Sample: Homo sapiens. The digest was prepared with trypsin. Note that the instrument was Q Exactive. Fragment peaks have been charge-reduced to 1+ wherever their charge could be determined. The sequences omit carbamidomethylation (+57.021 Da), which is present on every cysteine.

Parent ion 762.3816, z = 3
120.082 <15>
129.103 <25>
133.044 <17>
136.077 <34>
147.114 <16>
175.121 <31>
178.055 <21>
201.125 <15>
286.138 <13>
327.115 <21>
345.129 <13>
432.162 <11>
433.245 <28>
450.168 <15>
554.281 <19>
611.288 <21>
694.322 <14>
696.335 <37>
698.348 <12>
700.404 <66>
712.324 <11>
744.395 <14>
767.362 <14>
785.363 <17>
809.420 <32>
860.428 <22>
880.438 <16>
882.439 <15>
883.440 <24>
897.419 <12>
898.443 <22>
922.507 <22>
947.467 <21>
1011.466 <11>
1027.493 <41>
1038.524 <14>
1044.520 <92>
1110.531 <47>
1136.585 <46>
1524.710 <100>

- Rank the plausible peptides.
  VSMVHGSSLETLPSCPAVTGQK
Assignment confidence: 99%
Other possibilities: none close

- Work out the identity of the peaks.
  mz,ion
129.103,y1-H2O
133.044,immonium C(cam)
147.114,y1
201.125,int. SL
433.245,y4
554.281,b5
611.288,b6
700.404,y7
767.362,b8-H2O
785.363,b8
860.428,y8
880.438,b9-H2O
898.443,b9
947.467,y9
1027.493,b10
1044.520,y10
1110.531,b11-H2O